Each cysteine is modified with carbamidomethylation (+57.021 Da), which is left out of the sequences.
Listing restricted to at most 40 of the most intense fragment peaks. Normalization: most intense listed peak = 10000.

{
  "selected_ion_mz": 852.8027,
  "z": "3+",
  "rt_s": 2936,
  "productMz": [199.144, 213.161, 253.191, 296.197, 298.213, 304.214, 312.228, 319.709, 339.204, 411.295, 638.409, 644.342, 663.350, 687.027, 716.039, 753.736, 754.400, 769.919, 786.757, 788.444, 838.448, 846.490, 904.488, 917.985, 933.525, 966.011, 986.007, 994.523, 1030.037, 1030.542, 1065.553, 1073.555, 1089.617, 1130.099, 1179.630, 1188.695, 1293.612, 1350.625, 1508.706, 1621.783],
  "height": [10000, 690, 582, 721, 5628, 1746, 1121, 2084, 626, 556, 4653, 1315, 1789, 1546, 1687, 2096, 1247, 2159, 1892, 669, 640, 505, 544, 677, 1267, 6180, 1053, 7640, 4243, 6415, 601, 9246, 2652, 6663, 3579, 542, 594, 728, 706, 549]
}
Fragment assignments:
y5 638.409
y5^2 319.709
y13^2 769.919
y14^2 +H 838.448
y17^2 +PGT 966.011
y18^2 +G 994.523
y19^2 +A 1030.037
y20^2 +S 1073.555
y21^2 +L 1130.099
y21^3 753.736
y22^2 +V 1179.630
y22^3 786.757
b2 +VV 199.144
b3 +V 298.213
b4 +L 411.295
y18-17^2 986.007
int VL 213.161
int VVL 312.228
y19^2 isotope 1030.542
Top candidate: VVVLSAGPGTHPIGEFEIDLPRPR
Assignment confidence: probable, 90%
Modifications: none
Chemical formula: C116H186N32O33
Matched intensity: 78%
Bonds covered: 9 of 23
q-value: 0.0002
Protein: ABC transporter ATP-binding protein (H16_A2382, Q0K944)
Position in protein: 210-233
Species: Cupriavidus necator
Measured neutral mass: 2555.386 Da

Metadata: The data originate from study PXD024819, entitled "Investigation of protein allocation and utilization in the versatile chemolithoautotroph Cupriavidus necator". Species of origin: Cupriavidus necator H16. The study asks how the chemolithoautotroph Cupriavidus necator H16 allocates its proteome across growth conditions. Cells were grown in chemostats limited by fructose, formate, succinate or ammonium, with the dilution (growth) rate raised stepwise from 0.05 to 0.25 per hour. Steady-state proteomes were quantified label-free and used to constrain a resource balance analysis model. The sample: strain: H16 (DSM 428); genome: GCA_000009285.2; material: whole cells; setting: chemostat steady state; medium: minimal medium, ammonium limitation (fructose carbon source); dilution rate: 0.25 per hour. The peptides result from digestion with trypsin. Run on Q Exactive HF, fragmented with HCD.